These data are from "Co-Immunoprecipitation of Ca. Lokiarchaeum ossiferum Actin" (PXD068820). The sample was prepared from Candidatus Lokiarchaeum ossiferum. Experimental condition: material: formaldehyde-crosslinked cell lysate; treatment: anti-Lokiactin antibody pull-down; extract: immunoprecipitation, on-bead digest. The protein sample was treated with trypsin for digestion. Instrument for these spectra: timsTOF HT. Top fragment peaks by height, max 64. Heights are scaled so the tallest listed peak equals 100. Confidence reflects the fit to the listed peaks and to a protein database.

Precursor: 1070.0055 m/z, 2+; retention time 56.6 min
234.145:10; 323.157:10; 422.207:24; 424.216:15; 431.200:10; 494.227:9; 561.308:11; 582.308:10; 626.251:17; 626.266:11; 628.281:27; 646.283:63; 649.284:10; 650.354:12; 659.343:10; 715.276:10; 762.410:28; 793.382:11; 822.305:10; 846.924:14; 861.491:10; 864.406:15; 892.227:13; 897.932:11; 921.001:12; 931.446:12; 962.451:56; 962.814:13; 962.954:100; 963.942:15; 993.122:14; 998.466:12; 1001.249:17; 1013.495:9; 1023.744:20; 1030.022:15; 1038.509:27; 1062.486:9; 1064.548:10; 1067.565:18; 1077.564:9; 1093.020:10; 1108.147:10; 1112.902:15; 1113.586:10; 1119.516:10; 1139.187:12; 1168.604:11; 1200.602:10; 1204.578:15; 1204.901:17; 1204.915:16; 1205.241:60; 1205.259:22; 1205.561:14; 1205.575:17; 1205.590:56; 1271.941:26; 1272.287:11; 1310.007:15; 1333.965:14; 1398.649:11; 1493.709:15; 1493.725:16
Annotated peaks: [(234.145, "y(2)+"), (422.207, "y(4)+"), (628.281, "b(7)-H2O+"), (646.283, "b(7)+"), (762.410, "y(7)+"), (861.491, "y(8)+"), (864.406, "y(16)++"), (962.451, "y(18)++"), (962.954, "y(18)++ M+1"), (1077.564, "y(10)+"), (1493.709, "y(14)+")]
Possible peptides:
- SGAPVSM(ox)PGMMDTVLNLGMSK (confidence 90%)
Mods: oxidation on M7; Elemental formula: C88H151N23O30S4; Calculated mass: 2137.9880 Da; Error: +3.9 ppm; Matched intensity: 31%; Cleavages seen: 8 of 20; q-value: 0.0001; Protein match: pyruvate, phosphate dikinase (NEF87_001511, A0ABY6HRP1); Protein's organism: Candidatus Lokiarchaeum; Measured neutral mass: 2137.996 Da